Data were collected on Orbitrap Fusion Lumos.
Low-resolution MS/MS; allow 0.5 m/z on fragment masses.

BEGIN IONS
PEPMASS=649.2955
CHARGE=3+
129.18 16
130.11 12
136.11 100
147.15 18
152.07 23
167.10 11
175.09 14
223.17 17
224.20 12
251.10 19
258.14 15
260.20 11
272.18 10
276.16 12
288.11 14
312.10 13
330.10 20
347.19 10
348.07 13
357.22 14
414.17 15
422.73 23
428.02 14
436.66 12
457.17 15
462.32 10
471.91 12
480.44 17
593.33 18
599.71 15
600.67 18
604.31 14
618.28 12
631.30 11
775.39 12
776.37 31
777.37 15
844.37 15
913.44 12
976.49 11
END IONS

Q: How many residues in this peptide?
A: 17 residues long.

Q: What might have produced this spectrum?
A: HINNNLS[Phospho]PSLGDAQEEK
How sure: 0.98
Other contenders: none found

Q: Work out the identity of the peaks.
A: 147.15 = y1 | 223.17 = a2 | 251.10 = b2 | 258.14 = y2-H2O | 276.16 = y2 | 347.19 = b3-H2O | 480.44 = b9-H3PO4^2 or y9-NH3^2 | 593.33 = b5 | 604.31 = y5 | 775.39 = b7-H3PO4 | 776.37 = y7 | 777.37 = y7 isotope | 976.49 = y9

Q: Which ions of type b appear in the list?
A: b2 and b5.

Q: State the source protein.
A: Protein FAM171B (Fam171b, Q14CH0), residues 495 to 511.

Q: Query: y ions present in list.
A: y1, y2, y5, y7 and y9.

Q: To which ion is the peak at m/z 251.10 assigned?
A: The ion observed at m/z 251.10 is b2. It represents the first 2 residues (HI), charge 1+.